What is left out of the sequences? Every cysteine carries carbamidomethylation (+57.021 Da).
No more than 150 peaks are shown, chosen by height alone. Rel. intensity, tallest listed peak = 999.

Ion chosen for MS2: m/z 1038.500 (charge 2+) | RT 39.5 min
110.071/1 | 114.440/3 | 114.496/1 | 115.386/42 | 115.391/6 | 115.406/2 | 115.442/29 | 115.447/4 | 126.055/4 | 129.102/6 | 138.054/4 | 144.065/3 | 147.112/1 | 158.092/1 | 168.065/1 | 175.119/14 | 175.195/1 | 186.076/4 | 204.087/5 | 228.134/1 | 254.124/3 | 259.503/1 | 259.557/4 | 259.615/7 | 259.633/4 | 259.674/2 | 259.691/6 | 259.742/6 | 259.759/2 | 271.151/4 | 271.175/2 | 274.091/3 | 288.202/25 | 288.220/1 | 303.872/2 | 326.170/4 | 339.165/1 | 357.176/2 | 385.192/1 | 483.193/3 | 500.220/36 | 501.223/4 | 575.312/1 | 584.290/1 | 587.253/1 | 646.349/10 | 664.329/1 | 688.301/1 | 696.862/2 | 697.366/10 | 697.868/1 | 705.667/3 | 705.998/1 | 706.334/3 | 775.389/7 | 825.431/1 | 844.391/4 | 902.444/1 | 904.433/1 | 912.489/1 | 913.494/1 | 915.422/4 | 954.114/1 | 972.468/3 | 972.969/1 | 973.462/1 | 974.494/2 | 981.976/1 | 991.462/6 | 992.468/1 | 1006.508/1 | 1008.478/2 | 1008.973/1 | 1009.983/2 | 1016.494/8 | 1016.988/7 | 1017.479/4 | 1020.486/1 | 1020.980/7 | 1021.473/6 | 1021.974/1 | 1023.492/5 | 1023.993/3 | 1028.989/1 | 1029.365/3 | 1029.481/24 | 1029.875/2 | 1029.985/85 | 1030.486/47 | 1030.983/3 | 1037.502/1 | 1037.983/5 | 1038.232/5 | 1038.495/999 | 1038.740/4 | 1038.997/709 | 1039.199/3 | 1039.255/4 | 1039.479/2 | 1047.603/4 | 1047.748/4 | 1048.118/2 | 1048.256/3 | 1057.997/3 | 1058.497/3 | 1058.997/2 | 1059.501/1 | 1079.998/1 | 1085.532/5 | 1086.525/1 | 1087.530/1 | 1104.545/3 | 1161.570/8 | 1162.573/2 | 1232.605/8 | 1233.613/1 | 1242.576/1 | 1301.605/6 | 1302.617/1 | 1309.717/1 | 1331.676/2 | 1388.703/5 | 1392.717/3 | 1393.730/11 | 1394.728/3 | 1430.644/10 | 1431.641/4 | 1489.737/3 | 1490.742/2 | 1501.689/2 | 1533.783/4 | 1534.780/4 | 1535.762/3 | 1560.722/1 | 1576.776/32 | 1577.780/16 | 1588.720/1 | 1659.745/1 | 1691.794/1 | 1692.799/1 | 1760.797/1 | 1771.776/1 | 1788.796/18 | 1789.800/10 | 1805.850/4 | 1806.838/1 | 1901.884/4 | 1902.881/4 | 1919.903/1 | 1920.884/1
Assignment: NRNN(+0.98)STGVAGLSEEASAELR 99%
Elemental formula: C82H138N28O35
Monoisotopic mass: 2074.9879 Da
Bond coverage: 18 of 19
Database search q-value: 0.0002
Protein: Sarcoplasmic reticulum histidine-rich calcium-binding protein (HRC, P23327)
Residues: 39-58
Assigned peaks: 158.092 y1-NH3 | 175.119 y1 | 228.134 internal GVA | 254.124 b2-NH3 | 271.151 b2 | 271.175 y2-NH3 | 288.202 y2 | 385.192 b3 | 483.193 b4-NH3 | 500.220 b4 | 501.223 b4 13C | 575.312 y5 | 587.253 b5 | 646.349 y6 | 688.301 b6 | 775.389 y7 | 844.391 b8 | 904.433 y8 | 915.422 b9 | 972.468 y19-H2O 2+ | 972.969 y19-H2O 2+ 13C | 991.462 y9 | 992.468 y9 13C | 1029.481 parent-H2O 2+ | 1029.985 parent-NH3 2+ | 1030.486 parent-NH3 2+ 13C | 1030.983 parent-NH3 2+ 13C2 | 1038.495 parent 2+ | 1038.997 parent 2+ 13C | 1085.532 b11 | 1087.530 y10-NH3 | 1104.545 y10 | 1161.570 y11 | 1162.573 y11 13C | 1232.605 y12 | 1233.613 y12 13C | 1301.605 b13 | 1302.617 b13 13C | 1331.676 y13 | 1388.703 y14 | 1430.644 b14 | 1431.641 b14 13C | 1489.737 y15 | 1490.742 y15 13C | 1501.689 b15 | 1560.722 a16 | 1576.776 y16 | 1577.780 y16 13C | 1588.720 b16 | 1659.745 b17 | 1691.794 y17 | 1692.799 y17 13C | 1760.797 a18 | 1771.776 b18-NH3 | 1788.796 b18 | 1789.800 b18 13C | 1805.850 y18 | 1806.838 y18 13C | 1901.884 b19 | 1902.881 b19 13C

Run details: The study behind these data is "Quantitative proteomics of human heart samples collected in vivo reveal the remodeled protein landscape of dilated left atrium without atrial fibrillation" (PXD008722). Sample origin: Homo sapiens. Sample details: material: right atrium biopsy; clinical group: mitral valve regurgitation; fraction: 3. Proteolytic enzyme: trypsin. MS2 spectra: HCD, acquired on Q Exactive.